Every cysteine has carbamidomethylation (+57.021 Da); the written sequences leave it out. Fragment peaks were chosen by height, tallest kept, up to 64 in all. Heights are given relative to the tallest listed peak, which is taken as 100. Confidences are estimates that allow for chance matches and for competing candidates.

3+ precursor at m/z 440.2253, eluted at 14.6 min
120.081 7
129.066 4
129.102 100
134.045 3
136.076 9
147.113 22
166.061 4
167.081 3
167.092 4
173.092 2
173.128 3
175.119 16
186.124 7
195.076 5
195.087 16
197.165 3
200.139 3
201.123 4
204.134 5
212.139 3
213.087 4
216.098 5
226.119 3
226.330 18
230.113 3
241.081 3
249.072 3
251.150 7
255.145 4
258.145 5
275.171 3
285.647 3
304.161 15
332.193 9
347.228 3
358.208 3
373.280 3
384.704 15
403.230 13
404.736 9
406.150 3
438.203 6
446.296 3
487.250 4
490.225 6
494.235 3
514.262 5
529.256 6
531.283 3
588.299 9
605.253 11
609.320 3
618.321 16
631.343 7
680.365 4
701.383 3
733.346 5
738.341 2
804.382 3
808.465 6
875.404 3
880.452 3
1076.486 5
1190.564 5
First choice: KLDSAAKDADER [90%]
Calculated monoisotopic mass: 1317.6525 Da
Precursor error: +1.2 ppm
Explained intensity: 14%
Bonds covered: 7 of 11
Observed mass: 1317.654 Da
Order not shown by the fragments: L2-A5, A9-D10
Fragment annotation:
175.119 → y1
304.161 → y2
605.253 → y5
490.225 → y4
733.346 → y6
1190.564 → y11
258.145 → b5^2+
804.382 → y7

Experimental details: Origin (species): Rattus norvegicus. Conditions of this sample: strain: Brown Norway; material: visual cortex; treatment: orchiectomy. Cleavage enzyme: trypsin. The measurements were made on Orbitrap Exploris 480.